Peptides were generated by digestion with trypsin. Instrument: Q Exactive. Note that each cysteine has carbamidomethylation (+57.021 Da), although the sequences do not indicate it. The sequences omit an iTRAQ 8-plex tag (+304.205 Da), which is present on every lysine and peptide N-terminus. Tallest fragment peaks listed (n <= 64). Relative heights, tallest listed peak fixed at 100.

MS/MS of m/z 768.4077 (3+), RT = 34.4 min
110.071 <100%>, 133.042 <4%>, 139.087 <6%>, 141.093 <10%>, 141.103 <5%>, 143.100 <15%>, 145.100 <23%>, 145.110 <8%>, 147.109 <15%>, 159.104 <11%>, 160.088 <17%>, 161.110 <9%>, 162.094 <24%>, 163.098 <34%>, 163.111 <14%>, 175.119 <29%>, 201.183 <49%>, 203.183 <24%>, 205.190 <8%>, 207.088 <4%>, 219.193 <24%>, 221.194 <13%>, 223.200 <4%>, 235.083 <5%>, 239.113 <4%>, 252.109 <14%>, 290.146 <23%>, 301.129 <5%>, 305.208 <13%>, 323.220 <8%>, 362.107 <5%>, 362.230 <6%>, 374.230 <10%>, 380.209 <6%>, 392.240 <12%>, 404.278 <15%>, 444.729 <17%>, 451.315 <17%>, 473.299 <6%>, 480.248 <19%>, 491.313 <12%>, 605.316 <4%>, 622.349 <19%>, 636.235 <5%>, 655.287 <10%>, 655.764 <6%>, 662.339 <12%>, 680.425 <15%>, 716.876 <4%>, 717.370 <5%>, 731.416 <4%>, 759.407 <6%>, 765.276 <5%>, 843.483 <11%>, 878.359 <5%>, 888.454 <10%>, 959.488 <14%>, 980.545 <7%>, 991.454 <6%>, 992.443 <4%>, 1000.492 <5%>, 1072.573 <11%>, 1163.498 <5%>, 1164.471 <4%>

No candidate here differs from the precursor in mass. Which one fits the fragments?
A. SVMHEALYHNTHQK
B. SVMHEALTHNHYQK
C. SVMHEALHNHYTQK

Option C.

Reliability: near certain
Ion assignments: 451.315 = y(1), 680.425 = y(3), 843.483 = y(4), 980.545 = y(5), 392.240 = b(1), 491.313 = b(2), 622.349 = b(3), 759.407 = b(4), 380.209 = b(4)^2, 888.454 = b(5), 444.729 = b(5)^2, 959.488 = b(6), 480.248 = b(6)^2, 1072.573 = b(7), 605.316 = b(8)^2, 662.339 = b(9)^2, 473.299 = b(2)-H2O, 731.416 = a(4), 110.071 = immonium H